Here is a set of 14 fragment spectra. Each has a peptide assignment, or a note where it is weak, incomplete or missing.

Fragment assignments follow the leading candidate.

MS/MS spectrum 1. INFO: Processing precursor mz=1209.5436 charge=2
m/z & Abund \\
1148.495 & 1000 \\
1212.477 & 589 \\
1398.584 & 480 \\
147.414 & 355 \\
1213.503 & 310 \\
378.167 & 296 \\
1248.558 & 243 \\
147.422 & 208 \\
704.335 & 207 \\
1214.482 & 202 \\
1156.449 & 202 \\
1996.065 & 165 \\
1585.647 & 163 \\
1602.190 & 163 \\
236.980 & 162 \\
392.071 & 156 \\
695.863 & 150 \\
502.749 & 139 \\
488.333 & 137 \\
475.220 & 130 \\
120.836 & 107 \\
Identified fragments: b3+ = 378.167, y10+ = 1212.477, y12+ = 1398.584
Proposed sequence: VYDLETLWSVGPEYDDQM(+15.99)NK
Chance of being right: 0.60
Competing matches: nothing close

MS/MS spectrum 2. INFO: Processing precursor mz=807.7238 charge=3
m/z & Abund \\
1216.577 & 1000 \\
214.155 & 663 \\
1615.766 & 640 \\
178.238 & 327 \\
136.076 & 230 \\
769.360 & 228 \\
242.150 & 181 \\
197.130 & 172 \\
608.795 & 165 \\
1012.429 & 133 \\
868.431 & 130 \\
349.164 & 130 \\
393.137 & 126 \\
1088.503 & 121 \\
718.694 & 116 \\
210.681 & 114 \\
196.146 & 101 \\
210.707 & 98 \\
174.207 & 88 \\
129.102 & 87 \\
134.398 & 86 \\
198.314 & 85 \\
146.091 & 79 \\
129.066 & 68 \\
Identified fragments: y1-H2O+ = 129.102, immonium Y = 136.076, VP internal = 197.130, a2+ = 214.155, b2+ = 242.150, PNH internal = 349.164, y10++ = 608.795, y6+ = 769.360, y7+ = 868.431, b9-H2O+ = 1088.503, y10+ = 1216.577
Proposed sequence: QILYDNMVEVPNHVMFSEQK
Chance of being right: 0.60
Competing matches: nothing close

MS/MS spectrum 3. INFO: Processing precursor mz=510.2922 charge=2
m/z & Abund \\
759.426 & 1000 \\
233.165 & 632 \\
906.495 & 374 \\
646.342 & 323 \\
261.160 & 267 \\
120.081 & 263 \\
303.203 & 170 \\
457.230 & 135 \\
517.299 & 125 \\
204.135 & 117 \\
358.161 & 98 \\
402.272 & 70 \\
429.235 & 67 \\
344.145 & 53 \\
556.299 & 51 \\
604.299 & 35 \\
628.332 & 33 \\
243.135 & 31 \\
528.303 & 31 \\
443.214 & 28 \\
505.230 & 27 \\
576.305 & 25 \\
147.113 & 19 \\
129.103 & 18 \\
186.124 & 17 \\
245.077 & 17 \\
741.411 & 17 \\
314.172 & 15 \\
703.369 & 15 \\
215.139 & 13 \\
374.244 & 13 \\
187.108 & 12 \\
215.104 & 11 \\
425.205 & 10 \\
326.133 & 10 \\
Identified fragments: immonium F = 120.081, y1-H2O+ = 129.103, y1+ = 147.113, y2-H2O+ = 186.124, y2-NH3+ = 187.108, y2+ = 204.135, DV internal = 215.104, LE-CO internal = 215.139, a2+ = 233.165, LE internal = 243.135, ED internal = 245.077, b2+ = 261.160, y3+ = 303.203, DVV internal = 314.172, EDV-H2O internal = 326.133, EDV internal = 344.145, LED internal = 358.161, b3+ = 374.244, y4+ = 402.272, EDVV internal = 443.214, LEDV internal = 457.230, FLED internal = 505.230, y5+ = 517.299, y6-H2O+ = 628.332, y6+ = 646.342, y7-H2O+ = 741.411, y7+ = 759.426, y8+ = 906.495
Proposed sequence: LFLEDVVGK
Chance of being right: 0.99
Competing matches: nothing close
Order taken from the database: none

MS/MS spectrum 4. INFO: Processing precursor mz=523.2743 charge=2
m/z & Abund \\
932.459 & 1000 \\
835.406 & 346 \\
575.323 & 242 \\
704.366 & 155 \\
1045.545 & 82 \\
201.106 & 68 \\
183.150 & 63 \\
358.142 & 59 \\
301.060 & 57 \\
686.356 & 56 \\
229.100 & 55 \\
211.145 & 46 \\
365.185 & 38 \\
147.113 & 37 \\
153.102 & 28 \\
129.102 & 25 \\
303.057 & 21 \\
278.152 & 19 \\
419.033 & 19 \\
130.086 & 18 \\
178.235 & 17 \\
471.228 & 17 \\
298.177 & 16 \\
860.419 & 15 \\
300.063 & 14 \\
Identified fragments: y1-H2O+ = 129.102, y1-NH3+ = 130.086, y1+ = 147.113, a2+ = 183.150, PM-CO internal = 201.106, b2+ = 211.145, PM internal = 229.100, y2+ = 278.152, PLS internal = 298.177, PME internal = 358.142, y3+ = 365.185, b4+ = 471.228, y5+ = 575.323, y6-H2O+ = 686.356, y6+ = 704.366, y7+ = 835.406, y8+ = 932.459, precursor+ = 1045.545
Proposed sequence: LPMEPLSMK
Chance of being right: 0.99
Competing matches: nothing close
Order taken from the database: P5-L6

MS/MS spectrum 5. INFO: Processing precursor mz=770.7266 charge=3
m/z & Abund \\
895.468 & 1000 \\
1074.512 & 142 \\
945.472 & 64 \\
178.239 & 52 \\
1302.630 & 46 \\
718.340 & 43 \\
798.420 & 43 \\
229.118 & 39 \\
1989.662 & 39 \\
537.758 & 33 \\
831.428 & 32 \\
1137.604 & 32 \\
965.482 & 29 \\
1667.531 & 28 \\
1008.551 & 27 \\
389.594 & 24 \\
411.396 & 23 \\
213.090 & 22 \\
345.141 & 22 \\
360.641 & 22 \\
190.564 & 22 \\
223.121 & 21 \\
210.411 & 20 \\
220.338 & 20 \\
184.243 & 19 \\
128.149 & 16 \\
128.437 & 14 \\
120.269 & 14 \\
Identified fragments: EV internal = 229.118, b6+ = 718.340, y7+ = 798.420, b7+ = 831.428, y8+ = 895.468, b8+ = 945.472, y9+ = 1008.551, b9+ = 1074.512, y10+ = 1137.604, b11+ = 1302.630
Proposed sequence: YPEVQTLNEVELPGFVQGYK
Chance of being right: 0.90
Competing matches: nothing close
Order taken from the database: Y1-T6, G14-K20

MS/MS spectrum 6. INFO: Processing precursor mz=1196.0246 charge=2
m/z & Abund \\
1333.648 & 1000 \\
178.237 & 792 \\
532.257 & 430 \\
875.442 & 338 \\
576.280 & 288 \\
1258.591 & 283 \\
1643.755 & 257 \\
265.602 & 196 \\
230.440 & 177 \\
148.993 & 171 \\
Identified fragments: y5+ = 576.280, y7+ = 875.442, y12+ = 1333.648, y14+ = 1643.755
Proposed sequence: VTDDDSDYFSANSVWLNASER
Chance of being right: 0.60
Competing matches: nothing close

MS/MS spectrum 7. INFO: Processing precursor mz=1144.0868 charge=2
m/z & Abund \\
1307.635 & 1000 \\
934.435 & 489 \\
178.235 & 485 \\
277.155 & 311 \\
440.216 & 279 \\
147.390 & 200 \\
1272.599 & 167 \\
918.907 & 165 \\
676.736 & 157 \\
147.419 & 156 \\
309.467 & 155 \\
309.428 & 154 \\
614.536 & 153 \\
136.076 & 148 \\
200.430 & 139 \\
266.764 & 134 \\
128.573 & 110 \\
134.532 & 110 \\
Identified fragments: immonium Y = 136.076, b2+ = 277.155, b3+ = 440.216, y9+ = 934.435, y12+ = 1307.635
Proposed sequence: YLYLLEGKPLYPC(+57.02)LADSSGK
Chance of being right: 0.60
Competing matches: nothing close

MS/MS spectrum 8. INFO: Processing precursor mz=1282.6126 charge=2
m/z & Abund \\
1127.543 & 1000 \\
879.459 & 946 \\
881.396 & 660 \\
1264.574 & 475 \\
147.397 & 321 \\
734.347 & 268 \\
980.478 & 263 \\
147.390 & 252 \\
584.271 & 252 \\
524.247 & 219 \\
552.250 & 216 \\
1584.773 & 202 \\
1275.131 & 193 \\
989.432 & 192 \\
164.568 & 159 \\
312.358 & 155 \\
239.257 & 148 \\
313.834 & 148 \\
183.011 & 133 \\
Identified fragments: a5+ = 524.247, b5+ = 552.250, b7-H2O+ = 734.347, y8+ = 879.459, b8+ = 881.396, b9+ = 980.478, y15+ = 1584.773
Proposed sequence: ADDLHTVEVAQNTGSFPFTQSTAK
Chance of being right: 0.60
Competing matches: nothing close

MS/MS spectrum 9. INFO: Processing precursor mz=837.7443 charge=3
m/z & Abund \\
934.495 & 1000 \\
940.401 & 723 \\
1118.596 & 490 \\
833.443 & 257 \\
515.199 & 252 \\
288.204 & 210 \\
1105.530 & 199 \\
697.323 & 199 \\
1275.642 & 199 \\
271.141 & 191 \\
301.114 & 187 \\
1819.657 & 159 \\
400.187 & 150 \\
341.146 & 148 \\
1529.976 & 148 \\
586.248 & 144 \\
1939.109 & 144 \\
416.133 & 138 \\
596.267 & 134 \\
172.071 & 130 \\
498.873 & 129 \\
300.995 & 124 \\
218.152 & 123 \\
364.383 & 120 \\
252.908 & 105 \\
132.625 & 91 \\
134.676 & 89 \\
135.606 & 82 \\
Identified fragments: y2+ = 218.152, NEP internal = 341.146, b5+ = 596.267, b6+ = 697.323, y8+ = 833.443, y9+ = 934.495, b8+ = 940.401, y11+ = 1118.596
Proposed sequence: THDEITNEPENLALTATELNSAK
Chance of being right: 0.90
Competing matches: nothing close
Order taken from the database: T1-I5, N7-E8, P9-L12, A13-L14, A16-S21, A22-K23

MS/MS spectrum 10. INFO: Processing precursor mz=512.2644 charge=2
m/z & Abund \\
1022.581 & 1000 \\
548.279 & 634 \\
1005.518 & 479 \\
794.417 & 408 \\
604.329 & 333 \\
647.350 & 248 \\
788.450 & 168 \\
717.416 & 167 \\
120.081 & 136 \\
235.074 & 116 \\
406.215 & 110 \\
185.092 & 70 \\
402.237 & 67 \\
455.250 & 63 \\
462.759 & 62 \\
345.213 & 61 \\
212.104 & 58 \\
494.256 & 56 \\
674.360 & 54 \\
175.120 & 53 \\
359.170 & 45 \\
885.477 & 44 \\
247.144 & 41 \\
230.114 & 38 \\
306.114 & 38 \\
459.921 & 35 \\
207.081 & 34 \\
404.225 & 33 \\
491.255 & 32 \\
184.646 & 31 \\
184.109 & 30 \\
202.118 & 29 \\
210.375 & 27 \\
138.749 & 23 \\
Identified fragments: immonium F = 120.081, y1+ = 175.120, a2+ = 202.118, b2-H2O+ = 212.104, b2+ = 230.114, b3-H2O+ = 359.170, y3+ = 404.225, y4+ = 491.255, y5+ = 548.279, y6+ = 647.350, y7+ = 794.417
Proposed sequence: QTFVGSQTR
Chance of being right: 0.99
Competing matches: nothing close
Order taken from the database: Q1-T2, Q7-T8

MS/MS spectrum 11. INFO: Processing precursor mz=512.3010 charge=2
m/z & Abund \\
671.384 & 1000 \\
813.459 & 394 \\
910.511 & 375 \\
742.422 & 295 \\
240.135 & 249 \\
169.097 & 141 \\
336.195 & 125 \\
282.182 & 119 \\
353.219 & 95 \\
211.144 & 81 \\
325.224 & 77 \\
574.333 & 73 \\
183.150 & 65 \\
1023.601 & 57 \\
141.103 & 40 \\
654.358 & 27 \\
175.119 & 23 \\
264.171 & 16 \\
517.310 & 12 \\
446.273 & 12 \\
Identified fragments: PA-CO internal = 141.103, PA internal = 169.097, y1+ = 175.119, a2+ = 183.150, b2+ = 211.144, PAA internal = 240.135, b3-H2O+ = 264.171, b3+ = 282.182, a4+ = 325.224, y7++ = 336.195, b4+ = 353.219, y4+ = 446.273, y5+ = 517.310, y6+ = 574.333, y7-NH3+ = 654.358, y7+ = 671.384, y8+ = 742.422, y9+ = 813.459, y10+ = 910.511, precursor+ = 1023.601
Proposed sequence: LPAAPGASALR
Chance of being right: 0.99
Competing matches: nothing close
Order taken from the database: S8-L10

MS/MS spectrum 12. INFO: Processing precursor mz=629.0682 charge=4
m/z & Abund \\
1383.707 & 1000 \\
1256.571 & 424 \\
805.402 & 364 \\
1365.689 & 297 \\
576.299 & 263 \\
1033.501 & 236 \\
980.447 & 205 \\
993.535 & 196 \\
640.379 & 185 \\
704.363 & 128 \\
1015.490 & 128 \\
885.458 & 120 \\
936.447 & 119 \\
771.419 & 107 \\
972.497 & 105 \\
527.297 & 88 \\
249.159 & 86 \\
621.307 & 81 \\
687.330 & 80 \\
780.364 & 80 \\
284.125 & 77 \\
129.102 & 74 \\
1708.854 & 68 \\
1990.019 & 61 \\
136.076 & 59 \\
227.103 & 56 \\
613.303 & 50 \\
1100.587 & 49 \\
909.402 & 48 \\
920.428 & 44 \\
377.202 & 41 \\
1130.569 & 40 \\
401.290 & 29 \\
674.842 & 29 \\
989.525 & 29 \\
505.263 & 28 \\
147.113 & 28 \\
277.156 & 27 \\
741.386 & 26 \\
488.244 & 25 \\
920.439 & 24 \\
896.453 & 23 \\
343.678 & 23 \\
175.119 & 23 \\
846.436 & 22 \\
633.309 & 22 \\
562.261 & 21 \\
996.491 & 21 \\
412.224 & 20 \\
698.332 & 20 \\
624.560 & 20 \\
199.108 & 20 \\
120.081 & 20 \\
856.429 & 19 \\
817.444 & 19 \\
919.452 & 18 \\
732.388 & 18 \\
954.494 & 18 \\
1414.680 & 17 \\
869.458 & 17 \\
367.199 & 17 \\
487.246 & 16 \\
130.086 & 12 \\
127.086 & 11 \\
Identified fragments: y1-H2O+ = 129.102, y1-NH3+ = 130.086, y1+ = 147.113, PE-CO internal = 199.108, PE internal = 227.103, PEG internal = 284.125, y6-H2O++ = 343.678, y3+ = 377.202, y4-H2O+ = 487.246, y4+ = 505.263, b4+ = 527.297, y5+ = 576.299, precursor-H2O++++ = 624.560, b5+ = 640.379, y6-NH3+ = 687.330, y13-H2O++ = 698.332, y6+ = 704.363, b6+ = 771.419, y7+ = 805.402, b7+ = 885.458, b16-H2O++ = 896.453, y8+ = 936.447, b8-H2O+ = 954.494, b8+ = 972.497, b18-NH3++ = 996.491, y9-H2O+ = 1015.490, y9+ = 1033.501, b9+ = 1100.587, b12-H2O+ = 1365.689, b12+ = 1383.707, b15+ = 1708.854
Proposed sequence: QRLELMNSKPEGPPMTQAQTEK
Chance of being right: 0.99
Competing matches: nothing close
Order taken from the database: Q1-E4, P10-G12, T20-E21

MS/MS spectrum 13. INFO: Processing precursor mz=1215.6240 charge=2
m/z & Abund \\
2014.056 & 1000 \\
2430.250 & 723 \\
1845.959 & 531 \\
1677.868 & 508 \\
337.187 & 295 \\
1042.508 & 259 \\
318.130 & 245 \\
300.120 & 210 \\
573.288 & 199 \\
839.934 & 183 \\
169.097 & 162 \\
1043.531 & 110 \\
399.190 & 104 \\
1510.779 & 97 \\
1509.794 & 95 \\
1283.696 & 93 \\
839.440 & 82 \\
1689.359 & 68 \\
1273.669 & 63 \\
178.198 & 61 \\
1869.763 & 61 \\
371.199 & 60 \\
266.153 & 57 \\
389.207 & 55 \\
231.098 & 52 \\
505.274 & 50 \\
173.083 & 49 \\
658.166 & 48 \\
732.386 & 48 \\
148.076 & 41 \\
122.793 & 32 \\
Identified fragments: PA internal = 169.097, b2+ = 231.098, PAP internal = 266.153, b3-H2O+ = 300.120, b3+ = 318.130, PAPA internal = 337.187, b4-H2O+ = 399.190, PAPAPA internal = 505.274, y5+ = 573.288, y15++ = 839.440, y9+ = 1042.508, y11+ = 1283.696, y13+ = 1509.794, y15+ = 1677.868, y17+ = 1845.959, y19+ = 2014.056, precursor+ = 2430.250
Proposed sequence: TESVPAPAPAPELKPDEKPEEAK
Chance of being right: 0.90
Competing matches: nothing close
Order taken from the database: T1-E2, P5-A6, P7-A8, P9-A10, P11-E12, L13-K14, P15-K18, P19-K23

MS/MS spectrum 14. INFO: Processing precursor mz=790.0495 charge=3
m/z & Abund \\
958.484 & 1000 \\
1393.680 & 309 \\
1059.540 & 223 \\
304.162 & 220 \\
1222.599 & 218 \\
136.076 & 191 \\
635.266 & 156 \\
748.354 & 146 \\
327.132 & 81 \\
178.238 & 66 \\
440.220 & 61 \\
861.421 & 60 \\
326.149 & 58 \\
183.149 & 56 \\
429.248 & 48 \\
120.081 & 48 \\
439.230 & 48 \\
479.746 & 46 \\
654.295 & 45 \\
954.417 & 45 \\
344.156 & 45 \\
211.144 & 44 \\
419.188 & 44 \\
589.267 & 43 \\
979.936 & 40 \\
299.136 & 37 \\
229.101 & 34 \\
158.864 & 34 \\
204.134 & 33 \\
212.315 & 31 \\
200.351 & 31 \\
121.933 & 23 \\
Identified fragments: immonium Y = 136.076, IP-CO internal = 183.149, IP internal = 211.144, PM internal = 229.101, y2+ = 304.162, b4-H2O+ = 326.149, b4-NH3+ = 327.132, b4+ = 344.156, y3+ = 419.188, b5-H2O+ = 439.230, b5-NH3+ = 440.220, y8++ = 479.746, PMTTGT internal = 589.267, y5+ = 635.266, y6+ = 748.354, y7+ = 861.421, y8+ = 958.484, y9+ = 1059.540, y10+ = 1222.599
Proposed sequence: QGSAIPMTTGTTYTPLITDDER
Chance of being right: 0.90
Competing matches: nothing close
Order taken from the database: Q1-A4, I5-T12, T18-D19, E21-R22

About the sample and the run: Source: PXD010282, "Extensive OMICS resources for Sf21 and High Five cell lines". Species listed for the study: Spodoptera frugiperda and Trichoplusia ni. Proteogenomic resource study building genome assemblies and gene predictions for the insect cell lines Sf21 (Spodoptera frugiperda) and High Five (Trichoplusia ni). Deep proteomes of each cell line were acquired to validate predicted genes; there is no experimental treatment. The digest was prepared with trypsin. Peaks come from MaxQuant's processed lists, in which most multiply charged fragments are given as 1+.